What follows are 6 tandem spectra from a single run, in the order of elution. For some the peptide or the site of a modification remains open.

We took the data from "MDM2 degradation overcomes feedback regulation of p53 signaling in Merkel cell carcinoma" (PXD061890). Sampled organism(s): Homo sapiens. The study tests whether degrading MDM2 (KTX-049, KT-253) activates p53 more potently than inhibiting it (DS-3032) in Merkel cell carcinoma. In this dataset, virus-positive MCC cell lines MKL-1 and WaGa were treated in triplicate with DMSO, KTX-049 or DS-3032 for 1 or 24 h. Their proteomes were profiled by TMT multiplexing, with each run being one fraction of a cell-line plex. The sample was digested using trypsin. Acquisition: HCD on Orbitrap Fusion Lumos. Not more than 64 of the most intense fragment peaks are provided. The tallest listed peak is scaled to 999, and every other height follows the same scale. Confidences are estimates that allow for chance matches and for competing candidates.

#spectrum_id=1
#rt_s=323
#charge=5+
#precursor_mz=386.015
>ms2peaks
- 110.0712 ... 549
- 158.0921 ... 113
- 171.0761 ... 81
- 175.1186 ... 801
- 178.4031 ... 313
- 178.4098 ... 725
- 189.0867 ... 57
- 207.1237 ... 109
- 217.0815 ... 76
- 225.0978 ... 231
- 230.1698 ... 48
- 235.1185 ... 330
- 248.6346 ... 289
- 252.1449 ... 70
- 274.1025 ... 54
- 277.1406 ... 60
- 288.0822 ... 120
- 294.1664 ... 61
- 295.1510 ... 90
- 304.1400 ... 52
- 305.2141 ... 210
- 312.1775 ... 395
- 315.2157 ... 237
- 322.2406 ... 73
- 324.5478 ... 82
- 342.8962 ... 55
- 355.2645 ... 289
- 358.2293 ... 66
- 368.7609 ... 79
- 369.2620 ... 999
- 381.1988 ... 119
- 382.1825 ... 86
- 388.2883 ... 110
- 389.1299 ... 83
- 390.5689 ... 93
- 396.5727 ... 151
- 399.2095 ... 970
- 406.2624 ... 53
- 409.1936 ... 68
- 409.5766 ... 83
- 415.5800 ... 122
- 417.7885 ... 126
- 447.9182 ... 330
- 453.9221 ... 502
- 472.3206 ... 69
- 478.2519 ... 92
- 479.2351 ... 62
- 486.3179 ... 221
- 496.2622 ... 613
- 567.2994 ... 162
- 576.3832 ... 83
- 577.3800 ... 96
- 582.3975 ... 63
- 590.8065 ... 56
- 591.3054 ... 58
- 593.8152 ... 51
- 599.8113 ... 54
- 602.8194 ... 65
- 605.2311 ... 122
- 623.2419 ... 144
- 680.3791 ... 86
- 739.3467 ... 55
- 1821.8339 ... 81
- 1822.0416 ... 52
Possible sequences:
1. [TMTpro]-K[TMTpro]PHTN[Deamidated]GDAPSHR	0.90
Peak assignments:
| m/z | ion |
|---|---|
| 110.0712 | imm H |
| 158.0921 | y1-NH3 |
| 175.1186 | y1 |
| 189.0867 | TN[Deamidated]-CO internal |
| 207.1237 | PH-CO internal |
| 217.0815 | TN[Deamidated] internal |
| 225.0978 | SH internal |
| 235.1185 | PH internal |
| 248.6346 | y4²⁺ |
| 274.1025 | TN[Deamidated]G internal |
| 288.0822 | N[Deamidated]GD internal |
| 294.1664 | y2-H2O |
| 295.1510 | y2-NH3 |
| 305.2141 | cleaved tag |
| 312.1775 | y2 |
| 324.5478 | b3³⁺ |
| 358.2293 | b4³⁺ |
| 369.2620 | b1²⁺ |
| 381.1988 | y3-H2O |
| 382.1825 | y3-NH3 |
| 389.1299 | TN[Deamidated]GD internal |
| 396.5727 | b5³⁺ |
| 399.2095 | y3 |
| 415.5800 | b6³⁺ |
| 417.7885 | b2²⁺ |
| 453.9221 | b7³⁺ |
| 478.2519 | y4-H2O |
| 479.2351 | y4-NH3 |
| 486.3179 | b3²⁺ |
| 496.2622 | y4 |
| 567.2994 | y5 |
| 623.2419 | PHTN[Deamidated]GD internal |
| 680.3791 | b7²⁺ |
| 739.3467 | y7 |

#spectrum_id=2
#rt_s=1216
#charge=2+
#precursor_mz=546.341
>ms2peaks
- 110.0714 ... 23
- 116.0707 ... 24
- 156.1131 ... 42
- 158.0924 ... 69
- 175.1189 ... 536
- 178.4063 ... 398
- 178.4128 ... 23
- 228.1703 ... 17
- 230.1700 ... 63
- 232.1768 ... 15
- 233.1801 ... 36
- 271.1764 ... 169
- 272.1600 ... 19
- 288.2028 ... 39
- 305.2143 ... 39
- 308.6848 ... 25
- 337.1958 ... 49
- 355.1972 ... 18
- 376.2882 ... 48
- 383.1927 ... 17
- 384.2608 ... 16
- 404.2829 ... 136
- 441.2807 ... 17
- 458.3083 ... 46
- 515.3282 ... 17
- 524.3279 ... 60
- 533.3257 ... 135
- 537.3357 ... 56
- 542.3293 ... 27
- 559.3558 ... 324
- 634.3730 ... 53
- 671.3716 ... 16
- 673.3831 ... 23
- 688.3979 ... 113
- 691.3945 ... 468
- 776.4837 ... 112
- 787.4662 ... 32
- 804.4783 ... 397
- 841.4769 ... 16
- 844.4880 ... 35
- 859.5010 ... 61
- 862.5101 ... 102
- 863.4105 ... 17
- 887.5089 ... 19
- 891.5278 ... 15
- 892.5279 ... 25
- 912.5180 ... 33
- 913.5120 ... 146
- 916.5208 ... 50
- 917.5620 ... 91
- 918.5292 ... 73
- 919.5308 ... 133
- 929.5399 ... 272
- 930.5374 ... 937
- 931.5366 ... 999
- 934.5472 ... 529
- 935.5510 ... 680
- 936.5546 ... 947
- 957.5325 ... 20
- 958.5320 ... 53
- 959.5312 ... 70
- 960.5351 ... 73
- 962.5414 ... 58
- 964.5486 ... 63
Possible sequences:
1. [TMTpro]-VETGILR	0.99
Peak assignments:
| m/z | ion |
|---|---|
| 158.0924 | y1-NH3 |
| 175.1189 | y1 |
| 271.1764 | y2-NH3 |
| 272.1600 | TGI internal |
| 288.2028 | y2 |
| 305.2143 | cleaved tag |
| 376.2882 | a1 |
| 384.2608 | y3-NH3 |
| 404.2829 | b1 |
| 441.2807 | y4-NH3 |
| 458.3083 | y4 |
| 533.3257 | b2 |
| 537.3357 | precursor-H2O²⁺ |
| 542.3293 | y5-NH3 |
| 559.3558 | y5 |
| 634.3730 | b3 |
| 671.3716 | y6-NH3 |
| 673.3831 | b4-H2O |
| 688.3979 | y6 |
| 691.3945 | b4 |
| 776.4837 | a5 |
| 804.4783 | b5 |
| 917.5620 | b6 |

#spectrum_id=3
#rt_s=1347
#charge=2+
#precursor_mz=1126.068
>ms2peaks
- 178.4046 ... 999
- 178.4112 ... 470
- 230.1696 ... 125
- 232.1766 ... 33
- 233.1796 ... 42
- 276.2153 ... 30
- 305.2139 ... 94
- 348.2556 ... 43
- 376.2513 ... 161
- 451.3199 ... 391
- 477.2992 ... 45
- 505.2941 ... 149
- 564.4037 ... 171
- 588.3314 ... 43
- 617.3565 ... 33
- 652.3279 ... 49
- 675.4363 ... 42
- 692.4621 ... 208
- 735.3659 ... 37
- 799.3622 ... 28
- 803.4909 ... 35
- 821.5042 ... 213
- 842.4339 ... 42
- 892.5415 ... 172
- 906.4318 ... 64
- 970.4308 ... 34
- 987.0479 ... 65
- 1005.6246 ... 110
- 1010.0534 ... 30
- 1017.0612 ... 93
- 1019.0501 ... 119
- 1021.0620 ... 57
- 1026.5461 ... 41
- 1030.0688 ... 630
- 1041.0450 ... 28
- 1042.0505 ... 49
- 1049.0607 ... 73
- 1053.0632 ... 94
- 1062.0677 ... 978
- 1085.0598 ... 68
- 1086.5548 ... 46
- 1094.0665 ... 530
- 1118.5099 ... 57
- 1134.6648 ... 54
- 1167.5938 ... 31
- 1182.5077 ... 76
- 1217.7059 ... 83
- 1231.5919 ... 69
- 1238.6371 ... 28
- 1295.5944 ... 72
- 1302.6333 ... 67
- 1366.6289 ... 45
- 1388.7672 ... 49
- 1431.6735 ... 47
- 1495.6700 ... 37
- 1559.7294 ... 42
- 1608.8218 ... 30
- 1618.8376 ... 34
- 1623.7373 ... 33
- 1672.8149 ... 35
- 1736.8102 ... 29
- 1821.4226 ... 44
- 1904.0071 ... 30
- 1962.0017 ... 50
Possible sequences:
1. [TMTpro]-AEMM[Dioxidation]GNM[Oxidation]ELAEQLK[TMTpro]	0.60
2. [TMTpro]-AEM[Dioxidation]MGNM[Oxidation]ELAEQLK[TMTpro]	0.30
The site of the modification is ambiguous.
Peak assignments, assuming the first:
| m/z | ion |
|---|---|
| 305.2139 | cleaved tag |
| 348.2556 | a1 |
| 376.2513 | b1 |
| 451.3199 | y1 |
| 477.2992 | a2 |
| 505.2941 | b2 |
| 564.4037 | y2 |
| 675.4363 | y3-NH3 |
| 692.4621 | y3 |
| 799.3622 | b4 |
| 803.4909 | y4-H2O |
| 821.5042 | y4 |
| 892.5415 | y5 |
| 970.4308 | b6 |
| 1005.6246 | y6 |
| 1094.0665 | precursor-CH4SO²⁺ |
| 1134.6648 | y7 |
| 1182.5077 | b8-CH4SO |
| 1217.7059 | y8-CH4SO |
| 1295.5944 | b9-CH4SO |
| 1366.6289 | b10-CH4SO |
| 1388.7672 | y10-CH4SO |
| 1495.6700 | b11-CH4SO |
| 1623.7373 | b12-CH4SO |
| 1736.8102 | b13-CH4SO |

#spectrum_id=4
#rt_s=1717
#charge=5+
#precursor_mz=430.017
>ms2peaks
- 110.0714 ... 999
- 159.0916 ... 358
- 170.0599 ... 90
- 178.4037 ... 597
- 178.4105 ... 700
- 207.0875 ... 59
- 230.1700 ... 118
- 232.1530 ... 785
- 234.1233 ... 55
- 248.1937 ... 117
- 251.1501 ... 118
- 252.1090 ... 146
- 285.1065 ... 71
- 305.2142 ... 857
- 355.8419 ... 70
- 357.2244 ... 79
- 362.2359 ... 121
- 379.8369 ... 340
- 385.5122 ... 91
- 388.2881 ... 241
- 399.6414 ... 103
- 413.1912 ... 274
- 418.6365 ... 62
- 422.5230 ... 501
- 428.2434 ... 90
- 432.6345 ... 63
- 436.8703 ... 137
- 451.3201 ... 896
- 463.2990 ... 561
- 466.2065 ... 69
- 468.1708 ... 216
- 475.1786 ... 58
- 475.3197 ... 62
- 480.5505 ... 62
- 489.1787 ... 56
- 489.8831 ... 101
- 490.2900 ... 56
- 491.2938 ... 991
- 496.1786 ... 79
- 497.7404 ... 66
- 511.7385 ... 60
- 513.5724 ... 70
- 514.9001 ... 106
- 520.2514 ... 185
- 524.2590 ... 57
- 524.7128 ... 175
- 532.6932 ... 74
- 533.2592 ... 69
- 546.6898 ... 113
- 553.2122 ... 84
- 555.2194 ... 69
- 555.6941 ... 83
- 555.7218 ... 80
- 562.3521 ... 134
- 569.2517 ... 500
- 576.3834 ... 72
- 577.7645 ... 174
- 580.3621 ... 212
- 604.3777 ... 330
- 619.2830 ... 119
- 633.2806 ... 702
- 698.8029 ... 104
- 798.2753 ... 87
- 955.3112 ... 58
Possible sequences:
1. [TMTpro]-WLHNEDQMAVEK[TMTpro] with a calcium ion in place of two protons (+37.947 Da); the site is not settled	0.90
Peak assignments:
| m/z | ion |
|---|---|
| 110.0714 | imm H |
| 159.0916 | imm W |
| 251.1501 | LH internal |
| 252.1090 | HN internal |
| 305.2142 | cleaved tag |
| 428.2434 | b4²⁺ |
| 451.3201 | y1 |
| 463.2990 | a1 |
| 491.2938 | b1 |
| 514.9001 | y10³⁺ |
| 562.3521 | y2-H2O |
| 569.2517 | b6²⁺ |
| 576.3834 | a2 |
| 580.3621 | y2 |
| 604.3777 | b2 |
| 633.2806 | b7²⁺ |
| 698.8029 | b8²⁺ |

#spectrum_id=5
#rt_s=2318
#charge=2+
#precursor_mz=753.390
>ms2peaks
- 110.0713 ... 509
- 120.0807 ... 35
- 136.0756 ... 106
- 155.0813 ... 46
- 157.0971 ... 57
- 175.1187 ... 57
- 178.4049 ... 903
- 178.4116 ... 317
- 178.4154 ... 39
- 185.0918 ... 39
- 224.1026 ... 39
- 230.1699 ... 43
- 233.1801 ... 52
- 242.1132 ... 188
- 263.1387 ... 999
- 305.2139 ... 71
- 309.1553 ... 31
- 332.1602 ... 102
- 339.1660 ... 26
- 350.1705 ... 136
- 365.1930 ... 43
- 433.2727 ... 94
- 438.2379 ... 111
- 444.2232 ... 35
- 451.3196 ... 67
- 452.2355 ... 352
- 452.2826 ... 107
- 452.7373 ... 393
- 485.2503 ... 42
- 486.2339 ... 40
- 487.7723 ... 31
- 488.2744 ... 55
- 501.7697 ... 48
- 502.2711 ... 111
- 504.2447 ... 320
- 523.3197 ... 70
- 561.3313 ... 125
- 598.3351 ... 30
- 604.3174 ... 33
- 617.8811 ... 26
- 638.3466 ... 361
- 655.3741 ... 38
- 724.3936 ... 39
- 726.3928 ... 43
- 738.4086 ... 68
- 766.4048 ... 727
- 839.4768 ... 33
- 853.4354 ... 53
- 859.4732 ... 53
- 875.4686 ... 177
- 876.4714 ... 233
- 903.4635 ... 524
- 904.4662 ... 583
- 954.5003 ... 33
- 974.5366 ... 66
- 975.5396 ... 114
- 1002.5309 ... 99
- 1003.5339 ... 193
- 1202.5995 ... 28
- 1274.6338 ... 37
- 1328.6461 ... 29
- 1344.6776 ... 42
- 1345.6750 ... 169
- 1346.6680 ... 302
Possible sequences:
1. [TMTpro]-FADQHVPGSPF	0.99
Peak assignments:
| m/z | ion |
|---|---|
| 110.0713 | imm H |
| 120.0807 | imm F |
| 155.0813 | PG internal |
| 157.0971 | SP-CO internal |
| 185.0918 | SP internal |
| 224.1026 | PGS-H2O internal |
| 242.1132 | PGS internal |
| 263.1387 | y2 |
| 305.2139 | cleaved tag |
| 332.1602 | y3-H2O |
| 339.1660 | PGSP internal |
| 350.1705 | y3 |
| 365.1930 | QHV internal |
| 452.2355 | b5²⁺ |
| 452.2826 | b1 |
| 452.7373 | b5²⁺ iso1 |
| 486.2339 | y5-H2O |
| 501.7697 | b6²⁺ |
| 504.2447 | y5 |
| 523.3197 | b2 |
| 638.3466 | b3 |
| 738.4086 | a4 |
| 766.4048 | b4 |
| 875.4686 | a5 |
| 903.4635 | b5 |
| 904.4662 | b5 iso1 |
| 974.5366 | a6 |
| 1002.5309 | b6 |

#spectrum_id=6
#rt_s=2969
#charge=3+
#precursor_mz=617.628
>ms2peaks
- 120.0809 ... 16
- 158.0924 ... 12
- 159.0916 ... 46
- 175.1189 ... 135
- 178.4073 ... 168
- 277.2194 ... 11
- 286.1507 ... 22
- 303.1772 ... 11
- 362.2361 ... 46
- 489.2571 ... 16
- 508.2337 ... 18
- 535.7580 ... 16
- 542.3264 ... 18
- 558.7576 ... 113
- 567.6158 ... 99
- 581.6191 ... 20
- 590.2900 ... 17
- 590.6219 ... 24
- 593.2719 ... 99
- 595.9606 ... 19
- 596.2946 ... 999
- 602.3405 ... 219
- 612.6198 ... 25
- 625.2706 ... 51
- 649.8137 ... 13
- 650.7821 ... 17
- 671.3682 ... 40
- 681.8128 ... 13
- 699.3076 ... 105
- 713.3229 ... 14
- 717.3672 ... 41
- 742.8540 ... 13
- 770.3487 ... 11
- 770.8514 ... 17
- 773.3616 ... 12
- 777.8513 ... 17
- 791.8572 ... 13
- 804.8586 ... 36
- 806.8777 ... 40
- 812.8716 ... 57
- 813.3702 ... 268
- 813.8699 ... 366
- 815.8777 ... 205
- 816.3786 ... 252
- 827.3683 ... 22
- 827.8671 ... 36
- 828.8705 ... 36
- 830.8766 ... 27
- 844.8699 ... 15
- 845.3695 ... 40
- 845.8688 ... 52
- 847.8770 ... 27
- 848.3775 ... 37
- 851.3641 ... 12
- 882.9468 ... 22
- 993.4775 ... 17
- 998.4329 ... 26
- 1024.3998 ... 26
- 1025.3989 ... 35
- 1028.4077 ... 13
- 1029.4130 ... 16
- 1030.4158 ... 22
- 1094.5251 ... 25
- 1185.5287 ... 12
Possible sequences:
1. [TMTpro]-GPM[Oxidation]ETFEDLWQR and a sodium ion in place of a proton (+21.982 Da), position not fixed by the fragments	0.90
Peak assignments:
| m/z | ion |
|---|---|
| 120.0809 | imm F |
| 158.0924 | y1-NH3 |
| 159.0916 | imm W |
| 175.1189 | y1 |
| 286.1507 | y2-NH3 |
| 303.1772 | y2 |
| 362.2361 | b1 |
| 489.2571 | y3 |
| 508.2337 | y7²⁺ |
| 542.3264 | b3-CH4SO |
| 558.7576 | y8²⁺ |
| 596.2946 | precursor-CH4SO³⁺ |
| 602.3405 | y4 |
| 671.3682 | b4-CH4SO |
| 717.3672 | y5 |
| 851.3641 | y6-NH3 |
| 998.4329 | y7-NH3 |
| 1185.5287 | b8-CH4SO |